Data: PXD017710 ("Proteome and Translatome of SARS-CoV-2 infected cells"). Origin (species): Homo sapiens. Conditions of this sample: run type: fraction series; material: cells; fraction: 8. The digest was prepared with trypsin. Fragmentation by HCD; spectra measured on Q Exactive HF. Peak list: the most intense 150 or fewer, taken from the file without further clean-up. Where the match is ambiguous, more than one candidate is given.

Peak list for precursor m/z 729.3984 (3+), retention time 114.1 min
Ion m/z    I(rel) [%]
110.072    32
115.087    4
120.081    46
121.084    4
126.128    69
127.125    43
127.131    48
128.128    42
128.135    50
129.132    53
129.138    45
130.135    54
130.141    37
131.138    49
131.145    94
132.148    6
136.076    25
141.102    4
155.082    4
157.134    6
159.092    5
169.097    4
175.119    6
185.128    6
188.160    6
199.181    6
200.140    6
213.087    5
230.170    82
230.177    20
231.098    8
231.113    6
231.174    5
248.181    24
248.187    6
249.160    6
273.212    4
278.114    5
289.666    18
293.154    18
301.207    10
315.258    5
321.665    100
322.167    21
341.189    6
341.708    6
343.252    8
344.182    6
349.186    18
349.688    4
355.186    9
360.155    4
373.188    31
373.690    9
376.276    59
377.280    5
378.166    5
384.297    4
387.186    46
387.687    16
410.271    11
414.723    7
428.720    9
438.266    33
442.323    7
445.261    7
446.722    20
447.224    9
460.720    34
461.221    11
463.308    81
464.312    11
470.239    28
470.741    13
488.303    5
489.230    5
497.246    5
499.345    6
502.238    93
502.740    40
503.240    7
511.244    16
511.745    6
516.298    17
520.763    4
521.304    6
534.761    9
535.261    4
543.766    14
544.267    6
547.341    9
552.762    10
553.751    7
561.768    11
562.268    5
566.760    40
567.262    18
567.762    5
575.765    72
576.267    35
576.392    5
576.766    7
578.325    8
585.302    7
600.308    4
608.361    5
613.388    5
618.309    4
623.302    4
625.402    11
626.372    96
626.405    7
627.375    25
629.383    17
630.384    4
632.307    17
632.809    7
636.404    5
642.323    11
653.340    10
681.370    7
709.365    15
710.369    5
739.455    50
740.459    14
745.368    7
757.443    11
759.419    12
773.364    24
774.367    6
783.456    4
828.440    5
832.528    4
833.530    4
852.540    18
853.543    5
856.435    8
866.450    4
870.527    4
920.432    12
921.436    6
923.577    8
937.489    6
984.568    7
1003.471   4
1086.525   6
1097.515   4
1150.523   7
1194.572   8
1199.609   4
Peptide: [TMT6plex]-AHM[Oxidation]GMFTELAILYSK[TMT6plex] (99%)
Chemical formula: C94[13C]8H162N20[15N]2O26S2 | Explained intensity: 77% | Bond coverage: 14 of 14 | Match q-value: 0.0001 | Neutral mass: 2185.173 Da | Residues the ladder does not order: none
Peaks accounted for: immonium H = 110.072; immonium F = 120.081; immonium F M+1 = 121.084; tag reporter = 126.128; tag reporter = 127.125; tag reporter = 127.131; tag reporter = 128.128; tag reporter = 128.135; tag reporter = 129.132; tag reporter = 129.138; tag reporter = 130.135; tag reporter = 130.141; tag reporter = 131.138; tag reporter = 131.145; tag reporter M+1 = 132.148; immonium Y = 136.076; int(LA-CO) = 157.134; int(LA) = 185.128; int(TE-H2O) = 213.087; tag ion = 230.170; int(TE) = 231.098; a1 = 273.212; b3^2 = 293.154; b1 = 301.207; b4^2 = 321.665; b4^2 M+1 = 322.167; int(TEL) = 344.182; int(FTE-H2O) = 360.155; y1 = 376.276; y1 M+1 = 377.280; int(FTE) = 378.166; b5^2 = 387.186; b5^2 M+1 = 387.687; a2 = 410.271; b2 = 438.266; b6^2 = 460.720; b6^2 M+1 = 461.221; y2 = 463.308; y2 M+1 = 464.312; b7-H2O^2 = 502.238; b7-H2O^2 M+1 = 502.740; b7-H2O^2 M+2 = 503.240; b7^2 = 511.244; b7^2 M+1 = 511.745; b3-CH4SO = 521.304; b8-H2O^2 = 566.760; b8-H2O^2 M+1 = 567.262; b8-H2O^2 M+2 = 567.762; b8^2 = 575.765; b8^2 M+1 = 576.267; b8^2 M+2 = 576.766; b4-CH4SO = 578.325; b3 = 585.302; y3-H2O = 608.361; b9-H2O^2 = 623.302; y3 = 626.372; y3 M+1 = 627.375; b9^2 = 632.307; b9^2 M+1 = 632.809; b4 = 642.323; b5-CH4SO = 709.365; b5-CH4SO M+1 = 710.369; y4 = 739.455; y4 M+1 = 740.459; a5 = 745.368; b5 = 773.364; b5 M+1 = 774.367; y5 = 852.540; y5 M+1 = 853.543; b6-CH4SO = 856.435; y13-NH3^2 = 866.450; b6 = 920.432; b6 M+1 = 921.436; y6 = 923.577; b7-H2O = 1003.471; b8-CH4SO = 1086.525; b8 = 1150.523; b9-CH4SO = 1199.609